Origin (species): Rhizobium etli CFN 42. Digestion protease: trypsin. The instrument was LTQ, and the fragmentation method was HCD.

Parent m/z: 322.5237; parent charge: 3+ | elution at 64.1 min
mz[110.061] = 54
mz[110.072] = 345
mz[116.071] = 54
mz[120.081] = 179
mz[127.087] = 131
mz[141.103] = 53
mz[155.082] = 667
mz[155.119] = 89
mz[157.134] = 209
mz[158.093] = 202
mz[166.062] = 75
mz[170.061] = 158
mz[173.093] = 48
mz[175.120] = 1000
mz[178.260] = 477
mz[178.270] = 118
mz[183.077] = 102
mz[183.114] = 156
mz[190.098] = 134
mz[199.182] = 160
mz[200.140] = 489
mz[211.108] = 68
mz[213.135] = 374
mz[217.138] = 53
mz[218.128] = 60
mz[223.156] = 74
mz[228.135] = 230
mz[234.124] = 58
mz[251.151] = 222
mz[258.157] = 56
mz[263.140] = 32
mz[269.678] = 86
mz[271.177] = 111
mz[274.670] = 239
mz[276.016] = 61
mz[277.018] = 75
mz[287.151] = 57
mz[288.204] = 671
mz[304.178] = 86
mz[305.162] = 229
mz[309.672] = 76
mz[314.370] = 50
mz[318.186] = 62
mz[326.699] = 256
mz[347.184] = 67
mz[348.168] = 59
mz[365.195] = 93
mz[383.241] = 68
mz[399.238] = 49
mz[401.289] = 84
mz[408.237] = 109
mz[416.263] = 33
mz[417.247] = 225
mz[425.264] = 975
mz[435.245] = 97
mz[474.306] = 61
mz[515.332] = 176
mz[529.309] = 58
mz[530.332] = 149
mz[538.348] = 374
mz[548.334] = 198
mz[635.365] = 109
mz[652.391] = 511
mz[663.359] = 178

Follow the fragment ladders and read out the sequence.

Precursor (3+) at m/z 322.5237: neutral mass 964.549 Da.

y series, reading in from the C-terminus, initial value water plus a proton (19.018):
y1 175.120: +156.102 = R
y2 288.204: +113.084 = L/I
y3 425.264: +137.060 = H
y4 538.348: +113.084 = L/I
y5 652.391: +114.043 = N
The last y ion falls 313.17 short of MH+, which corresponds to a gap of unknown composition

Partial sequence: [gap 313.17]NLHLR. L stands for leucine or isoleucine, which have the same mass.

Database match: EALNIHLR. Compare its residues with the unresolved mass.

313.17 = EAL (calculated 313.164)
The whole peptide comes to 964.545 Da, against 964.549 measured.

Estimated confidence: 99%
Fragment matches:
y1	175.120
y3	425.264
y2	288.204
y5	652.391
internal LN-CO	200.140
y3++	213.135
y4	538.348
imm(H)	110.072
y5++	326.699
internal LN	228.135
internal IH	251.151
y1-NH3	158.093
y2-NH3	271.177
y5-NH3	635.365
y3-NH3	408.237
b2-H2O	183.077
internal NIH	365.195
y4++	269.678
internal IH-CO	223.156
y6++	383.241
y5-NH3++	318.186
a2	173.093